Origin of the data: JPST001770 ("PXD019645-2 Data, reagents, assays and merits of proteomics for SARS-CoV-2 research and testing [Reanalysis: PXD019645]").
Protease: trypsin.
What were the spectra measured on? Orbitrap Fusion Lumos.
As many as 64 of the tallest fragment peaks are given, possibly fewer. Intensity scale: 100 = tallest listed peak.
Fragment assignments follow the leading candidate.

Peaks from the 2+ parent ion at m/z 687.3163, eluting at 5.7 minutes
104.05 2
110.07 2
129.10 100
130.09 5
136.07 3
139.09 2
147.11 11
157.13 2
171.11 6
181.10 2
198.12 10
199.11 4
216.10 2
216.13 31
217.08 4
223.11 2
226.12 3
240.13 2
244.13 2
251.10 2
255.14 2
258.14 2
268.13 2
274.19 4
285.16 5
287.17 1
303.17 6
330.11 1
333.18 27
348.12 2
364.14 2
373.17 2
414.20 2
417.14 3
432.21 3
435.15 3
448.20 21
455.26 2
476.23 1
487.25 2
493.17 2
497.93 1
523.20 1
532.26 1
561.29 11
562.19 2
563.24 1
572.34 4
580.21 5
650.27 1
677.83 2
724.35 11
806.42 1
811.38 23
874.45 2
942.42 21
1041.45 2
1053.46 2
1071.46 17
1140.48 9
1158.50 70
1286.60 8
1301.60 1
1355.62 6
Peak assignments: [(147.11, "y1"), (333.18, "y3"), (448.20, "y4"), (561.29, "y5"), (724.35, "y6"), (811.38, "y7"), (942.42, "y8"), (1071.46, "y9"), (1158.50, "y10"), (1286.60, "y11"), (216.13, "b2"), (303.17, "b3"), (432.21, "b4"), (563.24, "b5"), (650.27, "b6"), (1041.45, "b9"), (129.10, "y1-H2O"), (130.09, "y1-NH3"), (258.14, "y2-H2O"), (1053.46, "y9-H2O"), (1140.48, "y10-H2O"), (198.12, "b2-H2O"), (199.11, "b2-NH3"), (285.16, "b3-H2O"), (414.20, "b4-H2O"), (217.08, "int. SE"), (223.11, "int. SY-CO"), (251.10, "int. SY"), (330.11, "int. SEM-H2O"), (348.12, "int. SEM"), (435.15, "int. SEMS"), (104.05, "imm(M)"), (136.07, "imm(Y)")]
Possible peptides:
1. SKSEMSYIDGEK, almost certain, 99%
PTMs: none; Calculated mass: 1372.6180 Da; Precursor mass error: +0.0 ppm; Explained intensity: 86%